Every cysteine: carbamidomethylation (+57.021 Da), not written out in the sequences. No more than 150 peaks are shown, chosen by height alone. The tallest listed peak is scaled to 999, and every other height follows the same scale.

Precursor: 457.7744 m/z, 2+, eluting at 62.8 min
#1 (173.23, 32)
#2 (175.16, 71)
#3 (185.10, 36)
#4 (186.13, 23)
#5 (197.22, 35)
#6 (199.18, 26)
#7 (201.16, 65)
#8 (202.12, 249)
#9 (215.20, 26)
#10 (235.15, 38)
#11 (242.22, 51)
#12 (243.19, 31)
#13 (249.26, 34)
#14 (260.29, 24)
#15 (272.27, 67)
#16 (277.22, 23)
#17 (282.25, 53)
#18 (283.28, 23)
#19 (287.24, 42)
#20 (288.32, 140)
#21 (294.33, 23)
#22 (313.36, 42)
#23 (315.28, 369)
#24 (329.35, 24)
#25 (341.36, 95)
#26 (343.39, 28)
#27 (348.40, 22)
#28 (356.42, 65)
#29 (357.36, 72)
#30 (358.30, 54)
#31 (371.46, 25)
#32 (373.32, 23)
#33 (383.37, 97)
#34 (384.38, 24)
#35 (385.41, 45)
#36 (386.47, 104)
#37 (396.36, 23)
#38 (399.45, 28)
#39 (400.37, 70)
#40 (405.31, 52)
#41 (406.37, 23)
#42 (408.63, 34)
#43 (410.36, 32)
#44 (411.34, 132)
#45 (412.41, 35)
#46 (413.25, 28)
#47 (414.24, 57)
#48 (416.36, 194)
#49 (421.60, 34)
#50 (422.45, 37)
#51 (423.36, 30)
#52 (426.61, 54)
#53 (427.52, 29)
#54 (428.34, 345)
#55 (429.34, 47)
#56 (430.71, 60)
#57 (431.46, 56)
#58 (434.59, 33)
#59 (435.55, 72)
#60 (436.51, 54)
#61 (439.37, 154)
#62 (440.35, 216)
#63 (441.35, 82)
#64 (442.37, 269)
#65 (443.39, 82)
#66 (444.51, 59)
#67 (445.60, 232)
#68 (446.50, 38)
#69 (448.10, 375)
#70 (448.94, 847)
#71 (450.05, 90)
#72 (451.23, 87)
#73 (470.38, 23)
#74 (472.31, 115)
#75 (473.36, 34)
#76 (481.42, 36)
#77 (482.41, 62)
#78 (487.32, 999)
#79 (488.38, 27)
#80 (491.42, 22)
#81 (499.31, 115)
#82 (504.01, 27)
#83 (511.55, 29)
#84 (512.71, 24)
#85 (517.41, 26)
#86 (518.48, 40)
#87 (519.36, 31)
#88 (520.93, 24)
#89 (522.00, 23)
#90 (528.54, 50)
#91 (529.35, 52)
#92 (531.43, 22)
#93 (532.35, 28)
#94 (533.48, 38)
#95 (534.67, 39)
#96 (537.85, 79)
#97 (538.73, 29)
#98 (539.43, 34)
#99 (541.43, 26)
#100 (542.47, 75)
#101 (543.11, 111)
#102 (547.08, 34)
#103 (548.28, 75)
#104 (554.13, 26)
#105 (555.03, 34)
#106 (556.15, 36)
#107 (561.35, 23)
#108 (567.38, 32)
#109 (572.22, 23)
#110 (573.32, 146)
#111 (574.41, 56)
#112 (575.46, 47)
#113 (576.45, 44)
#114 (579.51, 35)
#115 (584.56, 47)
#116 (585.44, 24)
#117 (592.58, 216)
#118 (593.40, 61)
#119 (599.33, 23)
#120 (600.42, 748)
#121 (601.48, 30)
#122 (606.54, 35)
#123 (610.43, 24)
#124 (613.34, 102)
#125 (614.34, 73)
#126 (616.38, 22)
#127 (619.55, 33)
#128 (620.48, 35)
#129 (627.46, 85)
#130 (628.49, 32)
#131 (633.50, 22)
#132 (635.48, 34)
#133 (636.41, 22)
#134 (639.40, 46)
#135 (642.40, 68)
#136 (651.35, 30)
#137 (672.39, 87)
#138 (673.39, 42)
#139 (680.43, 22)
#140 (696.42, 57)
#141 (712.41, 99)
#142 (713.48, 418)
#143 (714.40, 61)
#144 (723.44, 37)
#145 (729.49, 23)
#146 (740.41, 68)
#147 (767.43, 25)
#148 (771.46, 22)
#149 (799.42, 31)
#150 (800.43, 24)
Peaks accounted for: 175.16 -> y1 | 288.32 -> y2 | 416.36 -> y3 | 487.32 -> y4 | 600.42 -> y5 | 713.48 -> y6 | 202.12 -> b2 | 315.28 -> b3 | 428.34 -> b4 | 499.31 -> b5 | 627.46 -> b6 | 185.10 -> b2-NH3 | 411.34 -> b4-NH3 | 287.24 -> a3 | 448.94 -> precursor-H2O^2+ | 412.41 -> b4-NH3 13C | 429.34 -> b4 13C | 488.38 -> y4 13C | 601.48 -> y5 13C | 628.49 -> b6 13C | 714.40 -> y6 13C
Top candidate: SNLLAQIR
Est. probability: 99%
PTMs: none; Molecular formula: C39H71N13O12; Cleavages seen: 6 of 7; From protein: Wiskott-Aldrich syndrome protein family member (CGI_10016382, K1QU51); Residues: 467-474; Species: Magallana gigas; Neutral mass: 913.534 Da

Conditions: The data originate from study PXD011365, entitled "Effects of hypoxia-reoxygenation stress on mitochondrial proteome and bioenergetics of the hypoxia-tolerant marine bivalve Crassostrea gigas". The analysed material came from Magallana gigas. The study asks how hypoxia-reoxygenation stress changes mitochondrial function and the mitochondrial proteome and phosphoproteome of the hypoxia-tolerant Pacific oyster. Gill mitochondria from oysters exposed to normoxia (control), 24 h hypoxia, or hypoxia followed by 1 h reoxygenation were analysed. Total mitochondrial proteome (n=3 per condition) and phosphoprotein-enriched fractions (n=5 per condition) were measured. Recorded for this sample: material: gill mitochondria; extract: phosphoprotein-enriched mitochondrial proteins. The peptides result from digestion with trypsin. Fragmentation by CID. The fragment scans are low resolution (about ±0.5 m/z).